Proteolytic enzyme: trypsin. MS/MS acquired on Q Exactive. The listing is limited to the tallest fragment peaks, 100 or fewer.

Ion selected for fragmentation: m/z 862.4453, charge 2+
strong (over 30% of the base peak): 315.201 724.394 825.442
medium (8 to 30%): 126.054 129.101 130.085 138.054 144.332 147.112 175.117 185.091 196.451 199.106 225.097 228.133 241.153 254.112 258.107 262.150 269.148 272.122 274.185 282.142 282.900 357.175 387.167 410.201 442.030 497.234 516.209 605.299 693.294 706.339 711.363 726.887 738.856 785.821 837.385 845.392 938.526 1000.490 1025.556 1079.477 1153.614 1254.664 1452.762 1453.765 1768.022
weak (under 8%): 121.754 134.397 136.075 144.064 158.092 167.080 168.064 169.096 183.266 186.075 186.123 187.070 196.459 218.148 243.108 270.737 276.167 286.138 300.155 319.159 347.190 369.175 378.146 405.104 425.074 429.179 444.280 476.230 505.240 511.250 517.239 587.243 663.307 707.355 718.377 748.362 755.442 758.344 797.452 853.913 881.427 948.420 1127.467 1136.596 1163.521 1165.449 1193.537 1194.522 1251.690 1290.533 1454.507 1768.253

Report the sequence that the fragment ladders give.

Taking the precursor at m/z 862.4453 with its charge of 2+, we get a neutral mass of 1722.876 Da.

y ladder from the C-terminus, baseline water + proton = 19.018:
y1 147.112: +128.094 = K
y2 218.148: +71.036 = A
y3 315.201: +97.053 = P
y? 724.394: +409.193 = a gap of unknown composition
y? 825.442: +101.048 = T
y? 938.526: +113.084 = L/I
y? 1025.556: +87.030 = S
y? 1153.614: +128.058 = Q
y? 1254.664: +101.050 = T
y? 1452.762: +198.098 = a gap, perhaps P + T
Spacing between the final y ion and MH+: 271.12 = a gap, perhaps D + R

The b ions, taken from the N-terminus, build up from a proton (1.007):
b2 185.091: +184.084 = a gap, perhaps P + S
b3 272.122: +87.031 = S
b4 369.175: +97.053 = P
b? 1000.490: +631.315 = a gap of unknown composition

From b 369.175, y 1254.664 and the neutral mass: 101.05 = T

Putting the steps together: (184.084 Da)SPTTQSLT(409.193 Da)PAK. This is not a full sequence. Read L as L or I.

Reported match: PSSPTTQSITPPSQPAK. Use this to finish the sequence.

The gap of 184.084 is PS, calculated 184.085.
The gap of 409.193 is PPSQ, calculated 409.196.
Peptide mass: 1722.879 Da (calculated).

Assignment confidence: almost certain, 99%
Marked peaks: y1 +K = 147.112, y2 +A = 218.148, y3 +P = 315.201, y7 = 724.394, y8 +T = 825.442, y9 +I = 938.526, y10 +S = 1025.556, y11 +Q = 1153.614, y12 +T = 1254.664, y14 +PT = 1452.762, y14++ = 726.887, b2 +PS = 185.091, b3 +S = 272.122, b4 +P = 369.175, b10 = 1000.490, y1-H2O = 129.101, y1-NH3 = 130.085, y11-NH3 = 1136.596, y14-NH3++ = 718.377, b2-H2O = 167.080, b3-H2O = 254.112, b9-H2O = 881.427, internal PPS = 282.142, internal SPT = 286.138, internal PTT = 300.155, internal PPSQ = 410.201, y14 isotope = 1453.765